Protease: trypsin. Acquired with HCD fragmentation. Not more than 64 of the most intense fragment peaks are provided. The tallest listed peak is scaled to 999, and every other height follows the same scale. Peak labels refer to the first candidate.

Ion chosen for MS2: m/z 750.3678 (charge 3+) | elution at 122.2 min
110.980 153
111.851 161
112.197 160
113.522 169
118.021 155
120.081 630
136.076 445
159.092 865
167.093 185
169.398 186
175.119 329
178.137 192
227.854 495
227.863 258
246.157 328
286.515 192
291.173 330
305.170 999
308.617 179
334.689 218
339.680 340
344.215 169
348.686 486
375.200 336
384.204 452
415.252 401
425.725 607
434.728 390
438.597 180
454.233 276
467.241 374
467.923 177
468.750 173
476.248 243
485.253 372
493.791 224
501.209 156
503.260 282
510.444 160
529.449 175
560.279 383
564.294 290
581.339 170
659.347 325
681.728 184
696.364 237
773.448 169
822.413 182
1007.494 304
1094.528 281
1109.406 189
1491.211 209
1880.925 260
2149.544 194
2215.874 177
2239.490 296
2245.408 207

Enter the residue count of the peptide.
Length: 19 residues.

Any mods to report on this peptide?
Yes, modified as follows: a TMT 6/10/11-plex tag on the N-terminus and carbamidomethylation on H3.

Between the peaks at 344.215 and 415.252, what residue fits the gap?
Observed difference: 71.037. Matching residue: alanine (A). Residue mass: 71.037.

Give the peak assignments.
{"175.119": "y1", "246.157": "y2", "375.200": "y3", "503.260": "y5", "560.279": "y6", "659.347": "y7", "822.413": "y8", "1007.494": "y10", "1094.528": "y11", "344.215": "b1", "415.252": "b2", "305.170": "b3 2+", "696.364": "b4", "348.686": "b4 2+", "384.204": "b5 2+", "434.728": "b6 2+", "485.253": "b7 2+", "339.680": "b4-H2O 2+", "425.725": "b6-H2O 2+", "476.248": "b7-H2O 2+", "581.339": "a3", "136.076": "imm(Y)", "159.092": "imm(W)"}

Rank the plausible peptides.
{"[+229.1629]-NAH[+57.0215]SATTWSGQYVGGAEAR": "fairly high"}

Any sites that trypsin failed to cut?
Missed cleavages: none.

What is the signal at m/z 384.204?
That peak, m/z 384.204, is b5 2+: the first 5 residues (NAHSA), charge 2+.

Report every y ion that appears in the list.
y1, y2, y3, y5, y6, y7, y8, y10 and y11.

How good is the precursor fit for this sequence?
A theoretical m/z of 750.3681 puts the error at -0.4 ppm.